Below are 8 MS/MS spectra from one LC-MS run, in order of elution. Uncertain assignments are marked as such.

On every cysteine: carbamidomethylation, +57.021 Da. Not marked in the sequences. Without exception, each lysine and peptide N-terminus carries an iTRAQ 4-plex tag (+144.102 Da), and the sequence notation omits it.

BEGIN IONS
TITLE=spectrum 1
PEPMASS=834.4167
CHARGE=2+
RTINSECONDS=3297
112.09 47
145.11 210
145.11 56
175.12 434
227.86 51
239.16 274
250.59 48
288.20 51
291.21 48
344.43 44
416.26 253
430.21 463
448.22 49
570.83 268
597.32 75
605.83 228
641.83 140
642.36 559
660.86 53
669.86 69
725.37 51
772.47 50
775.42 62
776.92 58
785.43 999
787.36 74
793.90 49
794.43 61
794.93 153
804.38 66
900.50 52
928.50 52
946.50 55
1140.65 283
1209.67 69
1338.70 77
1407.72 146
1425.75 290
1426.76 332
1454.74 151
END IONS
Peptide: SES(ph)PKEPEQLR
Probability: 0.99
Assigned peaks: 112.09 (immonium R-NH3), 145.11 (tag ion), 175.12 (y1), 288.20 (y2), 416.26 (y3), 430.21 (b3-H3PO4), 570.83 (y8++), 641.83 (b9-H3PO4++), 642.36 (y5), 669.86 (y10-H3PO4++), 785.43 (p-H3PO4++), 928.50 (b6-H3PO4), 1140.65 (y8), 1209.67 (y9-H3PO4), 1338.70 (y10-H3PO4)

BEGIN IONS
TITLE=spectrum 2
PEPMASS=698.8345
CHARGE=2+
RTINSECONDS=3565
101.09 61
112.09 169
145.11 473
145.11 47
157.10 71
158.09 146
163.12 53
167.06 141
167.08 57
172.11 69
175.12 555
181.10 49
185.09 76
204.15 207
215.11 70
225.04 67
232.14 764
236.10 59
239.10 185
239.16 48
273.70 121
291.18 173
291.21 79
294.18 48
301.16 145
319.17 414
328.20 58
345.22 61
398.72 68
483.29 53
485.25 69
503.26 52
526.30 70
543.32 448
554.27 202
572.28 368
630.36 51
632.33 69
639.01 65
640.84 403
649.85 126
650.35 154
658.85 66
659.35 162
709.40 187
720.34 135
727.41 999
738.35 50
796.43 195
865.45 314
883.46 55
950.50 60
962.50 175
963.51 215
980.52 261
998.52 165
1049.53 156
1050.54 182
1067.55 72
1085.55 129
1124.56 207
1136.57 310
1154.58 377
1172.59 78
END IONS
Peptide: SSPSS(ph)PSPTLGR
Probability: 0.99
Assigned peaks: 112.09 (immonium R-NH3), 145.11 (tag ion), 157.10 (int SP-CO), 158.09 (y1-NH3), 167.08 (int SP-H2O), 175.12 (y1), 185.09 (int SP), 204.15 (a1), 215.11 (y2-NH3), 232.14 (b1), 291.18 (a2), 301.16 (b2-H2O), 319.17 (b2), 328.20 (y3-NH3), 345.22 (y3), 398.72 (y8-H3PO4++), 485.25 (b4-H2O), 503.26 (b4), 526.30 (y5-NH3), 543.32 (y5), 572.28 (b5-H3PO4), 630.36 (y6), 649.85 (p-H3PO4++), 650.35 (p-H3PO4++ isotope), 709.40 (y7-H2O), 727.41 (y7), 796.43 (y8-H3PO4), 883.46 (y9-H3PO4), 980.52 (y10-H3PO4), 1067.55 (b10-H3PO4), 1124.56 (b11-H3PO4)

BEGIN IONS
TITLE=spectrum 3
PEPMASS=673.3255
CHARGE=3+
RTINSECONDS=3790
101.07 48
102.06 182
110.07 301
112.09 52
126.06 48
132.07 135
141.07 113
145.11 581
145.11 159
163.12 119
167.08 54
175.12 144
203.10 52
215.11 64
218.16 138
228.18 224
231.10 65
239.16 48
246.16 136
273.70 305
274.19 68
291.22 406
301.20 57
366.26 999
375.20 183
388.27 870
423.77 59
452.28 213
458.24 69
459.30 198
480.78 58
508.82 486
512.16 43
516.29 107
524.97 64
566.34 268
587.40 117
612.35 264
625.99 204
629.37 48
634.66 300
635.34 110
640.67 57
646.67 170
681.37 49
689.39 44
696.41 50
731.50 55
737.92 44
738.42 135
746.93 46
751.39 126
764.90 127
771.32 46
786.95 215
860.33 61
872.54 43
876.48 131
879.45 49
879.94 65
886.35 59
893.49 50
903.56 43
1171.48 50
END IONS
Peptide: TET(ph)SEDDLGDKAPK
Probability: 0.65
Alternative assignments: TETS(ph)EDDLGDKAPK (0.35)
Assigned peaks for the leading candidate: 102.06 (immonium E), 145.11 (tag ion), 218.16 (a1), 246.16 (b1), 274.19 (y1-NH3), 291.22 (y1), 366.26 (y4++), 375.20 (b2), 388.27 (y2), 423.77 (y5++), 452.28 (y6++), 458.24 (b3-H3PO4), 459.30 (y3), 508.82 (y7++), 516.29 (int GDKA), 566.34 (y8++), 640.67 (p-H3PO4+++), 731.50 (y4), 903.56 (y6)

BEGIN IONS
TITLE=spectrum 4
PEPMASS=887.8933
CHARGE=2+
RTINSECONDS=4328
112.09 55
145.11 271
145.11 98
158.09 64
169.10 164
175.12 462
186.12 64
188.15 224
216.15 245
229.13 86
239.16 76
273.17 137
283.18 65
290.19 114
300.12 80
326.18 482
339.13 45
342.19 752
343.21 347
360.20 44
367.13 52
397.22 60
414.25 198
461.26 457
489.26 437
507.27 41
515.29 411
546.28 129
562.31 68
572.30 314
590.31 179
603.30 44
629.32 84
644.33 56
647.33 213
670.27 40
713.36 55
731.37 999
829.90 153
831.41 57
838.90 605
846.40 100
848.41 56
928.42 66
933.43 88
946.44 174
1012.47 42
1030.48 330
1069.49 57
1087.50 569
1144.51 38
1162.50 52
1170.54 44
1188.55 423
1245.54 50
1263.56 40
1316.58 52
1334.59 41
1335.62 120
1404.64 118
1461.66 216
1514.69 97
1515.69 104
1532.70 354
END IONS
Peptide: AGS(ph)FTGPSDSETAPAR
Probability: 0.95
Assigned peaks: 112.09 (immonium R-NH3), 145.11 (tag ion), 158.09 (y1-NH3), 169.10 (int AP), 175.12 (y1), 188.15 (a1), 216.15 (b1), 229.13 (y2-NH3), 273.17 (b2), 300.12 (int PSD), 326.18 (y3-NH3), 342.19 (b3-H3PO4), 343.21 (y3), 397.22 (y4-NH3), 414.25 (y4), 489.26 (b4-H3PO4), 515.29 (y5), 590.31 (b5-H3PO4), 644.33 (y6), 647.33 (b6-H3PO4), 670.27 (b5-H2O), 713.36 (y7-H2O), 731.37 (y7), 831.41 (b8-H3PO4), 838.90 (p-H3PO4++), 846.40 (y8), 933.43 (y9), 946.44 (b9-H3PO4), 1012.47 (y10-H2O), 1030.48 (y10), 1069.49 (y11-H2O), 1087.50 (y11), 1162.50 (b11-H3PO4), 1170.54 (y12-H2O), 1188.55 (y12), 1263.56 (b12-H3PO4), 1334.59 (b13-H3PO4), 1335.62 (y13), 1404.64 (y14-H3PO4), 1461.66 (y15-H3PO4)

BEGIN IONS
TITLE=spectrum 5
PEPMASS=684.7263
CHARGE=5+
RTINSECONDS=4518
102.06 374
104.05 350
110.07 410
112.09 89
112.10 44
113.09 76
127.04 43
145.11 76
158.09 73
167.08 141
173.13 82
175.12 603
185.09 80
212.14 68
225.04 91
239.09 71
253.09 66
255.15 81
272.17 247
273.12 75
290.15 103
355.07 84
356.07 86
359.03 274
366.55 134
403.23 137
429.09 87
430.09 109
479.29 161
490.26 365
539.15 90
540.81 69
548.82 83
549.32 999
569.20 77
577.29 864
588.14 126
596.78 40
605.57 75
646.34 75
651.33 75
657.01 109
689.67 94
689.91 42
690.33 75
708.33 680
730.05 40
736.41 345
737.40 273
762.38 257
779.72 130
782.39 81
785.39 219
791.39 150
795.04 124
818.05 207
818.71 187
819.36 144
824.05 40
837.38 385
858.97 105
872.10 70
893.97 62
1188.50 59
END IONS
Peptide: KTPEGRAS(ph)PALGSGHHDGSGDSLEMSSLDR
Probability: 0.95
Assigned peaks: 102.06 (immonium E), 104.05 (immonium M), 110.07 (immonium H), 112.09 (immonium R-NH3), 145.11 (tag ion), 158.09 (y1-NH3), 175.12 (y1), 253.09 (int HD), 273.12 (y2-NH3), 290.15 (y2), 403.23 (y3), 479.29 (b6++), 490.26 (y4), 549.32 (b8-H3PO4++), 577.29 (y5), 651.33 (b16+++), 689.67 (b17+++), 689.91 (b11-H3PO4++), 690.33 (y6-H2O), 708.33 (y6), 795.04 (b21+++), 819.36 (y7-H2O), 824.05 (b22+++), 837.38 (y7), 858.97 (b15-H3PO4++)

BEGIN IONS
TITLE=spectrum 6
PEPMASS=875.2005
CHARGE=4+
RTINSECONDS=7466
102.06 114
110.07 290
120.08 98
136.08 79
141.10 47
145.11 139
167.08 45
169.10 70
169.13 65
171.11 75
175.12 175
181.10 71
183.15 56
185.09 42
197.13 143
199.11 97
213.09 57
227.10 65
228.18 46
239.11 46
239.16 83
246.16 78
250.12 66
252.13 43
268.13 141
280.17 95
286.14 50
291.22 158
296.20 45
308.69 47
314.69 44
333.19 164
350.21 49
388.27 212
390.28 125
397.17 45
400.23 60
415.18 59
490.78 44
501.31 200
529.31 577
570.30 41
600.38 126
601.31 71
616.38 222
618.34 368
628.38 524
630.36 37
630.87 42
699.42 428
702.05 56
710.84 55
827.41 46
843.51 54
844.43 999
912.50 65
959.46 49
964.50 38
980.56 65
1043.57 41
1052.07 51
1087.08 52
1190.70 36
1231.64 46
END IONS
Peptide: TSPVVAPTSEPSS(ph)PLHTQLLKDPEPAFQR
Probability: 0.65
Alternative assignments: TSPVVAPTS(ph)EPSSPLHTQLLKDPEPAFQR (0.10); TSPVVAPTSEPS(ph)SPLHTQLLKDPEPAFQR (0.05); other (0.20)
Assigned peaks for the leading candidate: 102.06 (immonium E), 110.07 (immonium H), 120.08 (immonium F), 141.10 (int AP-CO), 145.11 (tag ion), 167.08 (int SP-H2O), 169.10 (int AP), 169.13 (int PV-CO), 171.11 (int VA), 175.12 (y1), 181.10 (int PT-H2O), 185.09 (int SP), 197.13 (int PV), 199.11 (int PT), 213.09 (int DP), 227.10 (int EP), 239.11 (int HT), 246.16 (b1), 268.13 (int PTS-H2O), 286.14 (int PTS), 296.20 (int PVV), 333.19 (b2), 415.18 (int PTSE), 501.31 (a4), 529.31 (b4), 600.38 (a5), 601.31 (y5-NH3), 618.34 (y5), 628.38 (b5), 699.42 (b6), 827.41 (y7-NH3), 844.43 (y7), 912.50 (y14++), 959.46 (y8), 1052.07 (y17-H3PO4++)

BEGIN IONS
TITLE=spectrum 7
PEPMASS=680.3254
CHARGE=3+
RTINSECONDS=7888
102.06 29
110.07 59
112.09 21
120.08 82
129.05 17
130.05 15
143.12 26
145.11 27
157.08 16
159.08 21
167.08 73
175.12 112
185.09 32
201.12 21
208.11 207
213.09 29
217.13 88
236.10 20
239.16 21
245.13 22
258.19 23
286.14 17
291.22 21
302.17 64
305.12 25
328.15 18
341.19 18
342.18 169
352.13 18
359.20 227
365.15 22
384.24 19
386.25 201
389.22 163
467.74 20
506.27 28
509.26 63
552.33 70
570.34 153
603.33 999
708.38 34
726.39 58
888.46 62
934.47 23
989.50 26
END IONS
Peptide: LQPSSS(ph)PETGLDPFPSR
Probability: 0.80
Alternative assignments: LQPSS(ph)SPETGLDPFPSR (0.15)
Assigned peaks for the leading candidate: 102.06 (immonium E), 112.09 (immonium R-NH3), 120.08 (immonium F), 145.11 (tag ion), 159.08 (int TG), 167.08 (int PS-H2O), 175.12 (y1), 185.09 (int PS), 213.09 (int DP), 245.13 (y2-NH3), 258.19 (b1), 286.14 (int GLD), 302.17 (y5++), 328.15 (int PET), 341.19 (y3-H2O), 342.18 (y3-NH3), 359.20 (y3), 386.25 (b2), 506.27 (y4), 552.33 (b4-H2O), 570.34 (b4), 603.33 (y5), 726.39 (b6-H3PO4), 888.46 (y8), 989.50 (y9)

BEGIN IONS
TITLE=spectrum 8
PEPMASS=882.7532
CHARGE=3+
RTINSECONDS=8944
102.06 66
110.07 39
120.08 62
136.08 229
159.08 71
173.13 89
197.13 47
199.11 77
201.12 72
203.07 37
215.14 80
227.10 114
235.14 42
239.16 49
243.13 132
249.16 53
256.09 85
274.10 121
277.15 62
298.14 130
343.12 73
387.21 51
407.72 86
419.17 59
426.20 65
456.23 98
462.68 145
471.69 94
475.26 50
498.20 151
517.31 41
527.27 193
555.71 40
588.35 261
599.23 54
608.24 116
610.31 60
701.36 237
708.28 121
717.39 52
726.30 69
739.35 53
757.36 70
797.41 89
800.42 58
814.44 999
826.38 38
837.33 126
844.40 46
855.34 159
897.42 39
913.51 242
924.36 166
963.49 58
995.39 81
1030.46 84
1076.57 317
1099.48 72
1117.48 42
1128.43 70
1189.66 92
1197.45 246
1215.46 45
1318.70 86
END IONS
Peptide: QNS(ph)ATESADSIEIYVPEAQTRL
Probability: 0.99
Assigned peaks: 102.06 (immonium E), 136.08 (immonium Y), 159.08 (int SA), 173.13 (int SI-CO), 197.13 (int VP), 199.11 (int PE-CO), 201.12 (int SI), 203.07 (int DS), 215.14 (int IE-CO), 227.10 (int PE), 243.13 (int IE), 249.16 (int IY-CO), 256.09 (int SAD-H2O), 274.10 (int SAD), 277.15 (int IY), 298.14 (int PEA), 387.21 (b2), 407.72 (y7++), 426.20 (int PEAQ), 456.23 (b3-H3PO4), 517.31 (y4), 527.27 (b4-H3PO4), 588.35 (y5), 708.28 (b5-H2O), 717.39 (y6), 726.30 (b5), 757.36 (b6-H3PO4), 797.41 (y7-NH3), 814.44 (y7), 837.33 (b6-H2O), 844.40 (b7-H3PO4), 855.34 (b6), 913.51 (y8), 924.36 (b7-H2O), 995.39 (b8-H2O), 1030.46 (b9-H3PO4), 1076.57 (y9), 1117.48 (b10-H3PO4), 1128.43 (b9), 1189.66 (y10), 1197.45 (b10-H2O), 1215.46 (b10), 1318.70 (y11)

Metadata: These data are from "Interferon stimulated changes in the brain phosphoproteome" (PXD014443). Sampled organism(s): Mus musculus. Recorded for this sample: material: primary astrocytes; extract: singly phosphorylated peptides; fraction: 2. The proteins underwent trypsin digestion. For these measurements the instrument was Q Exactive.